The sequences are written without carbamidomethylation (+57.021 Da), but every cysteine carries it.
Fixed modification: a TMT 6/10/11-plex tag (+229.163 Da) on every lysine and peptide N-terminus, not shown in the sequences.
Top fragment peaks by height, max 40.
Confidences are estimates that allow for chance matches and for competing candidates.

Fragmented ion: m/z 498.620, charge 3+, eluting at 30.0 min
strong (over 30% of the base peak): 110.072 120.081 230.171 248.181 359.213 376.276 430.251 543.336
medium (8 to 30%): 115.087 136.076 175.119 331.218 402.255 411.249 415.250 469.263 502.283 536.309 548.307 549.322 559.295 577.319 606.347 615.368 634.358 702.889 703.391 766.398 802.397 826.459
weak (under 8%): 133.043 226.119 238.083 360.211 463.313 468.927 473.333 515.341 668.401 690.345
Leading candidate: ASNIITECK
How sure: probable
Formula: C58[13C]8H114N14[15N]2O20S
Calculated monoisotopic mass: 1492.8325 Da
Intensity explained: 17%
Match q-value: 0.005
Source protein: Serine/threonine-protein kinase MRCK alpha (Cdc42bpa, O54874)
Location: 905-913
Species: Rattus norvegicus
Residues the ladder does not order: A1-N3, T6-E7
Fragment annotation:
immonium C(cam) 133.043
tag ion 230.171
y1+ 376.276
b3+ 502.283
y2+ 536.309
b4+ 615.368
y4+ 766.398

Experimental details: The origin of the sample is Rattus norvegicus. Recorded for this sample: material: adenohypophysis; multiplexed conditions: negative control and GnRH (gonadorelin) treated. Enzymatic digestion was performed using trypsin. The fragmentation method was HCD, and the measurements were made on Q Exactive HF.